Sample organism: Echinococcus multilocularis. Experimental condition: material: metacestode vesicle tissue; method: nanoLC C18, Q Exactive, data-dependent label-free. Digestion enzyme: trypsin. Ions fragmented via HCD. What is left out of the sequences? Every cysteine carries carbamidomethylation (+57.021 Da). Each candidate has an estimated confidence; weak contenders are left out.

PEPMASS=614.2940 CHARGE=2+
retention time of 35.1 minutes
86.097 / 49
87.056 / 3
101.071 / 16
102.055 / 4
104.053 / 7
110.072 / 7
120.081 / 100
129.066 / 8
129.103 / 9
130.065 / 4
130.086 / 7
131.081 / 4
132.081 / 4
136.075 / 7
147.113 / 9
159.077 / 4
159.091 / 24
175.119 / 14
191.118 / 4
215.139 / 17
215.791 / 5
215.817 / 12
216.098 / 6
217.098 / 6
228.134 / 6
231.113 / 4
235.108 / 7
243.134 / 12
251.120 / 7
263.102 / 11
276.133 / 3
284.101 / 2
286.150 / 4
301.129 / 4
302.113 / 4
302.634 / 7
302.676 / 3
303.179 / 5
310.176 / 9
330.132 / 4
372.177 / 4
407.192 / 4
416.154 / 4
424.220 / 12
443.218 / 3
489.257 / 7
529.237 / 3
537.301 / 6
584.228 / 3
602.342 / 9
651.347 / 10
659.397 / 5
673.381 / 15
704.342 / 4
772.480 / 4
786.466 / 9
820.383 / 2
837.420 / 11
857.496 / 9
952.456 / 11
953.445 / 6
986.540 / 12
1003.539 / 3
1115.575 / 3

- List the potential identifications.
  GAFDWNLNYK
Est. probability: 0.99

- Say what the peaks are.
  147.11 [y1], 310.18 [y2], 424.22 [y3], 537.30 [y4], 651.35 [y5], 837.42 [y6], 952.46 [y7], 129.07 [b2], 276.13 [b3], 129.10 [y1-H2O], 130.09 [y1-NH3], 407.19 [y3-NH3], 101.07 [a2], 228.13 [int. NL], 235.11 [int. FD-CO], 263.10 [int. FD], 301.13 [int. WN], 302.11 [int. DW], 416.15 [int. DWN], 529.24 [int. DWNL], 86.10 [immonium L/I], 87.06 [immonium N], 120.08 [immonium F], 136.08 [immonium Y], 159.09 [immonium W]

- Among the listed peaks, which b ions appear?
  b2 and b3.

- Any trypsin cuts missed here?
  None.

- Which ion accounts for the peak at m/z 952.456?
  m/z 952.456 = y7; the last 7 residues (DWNLNYK), charge 1+.

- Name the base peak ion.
  The ion at m/z 120.081 is immonium F, corresponding to the immonium ion of phenylalanine.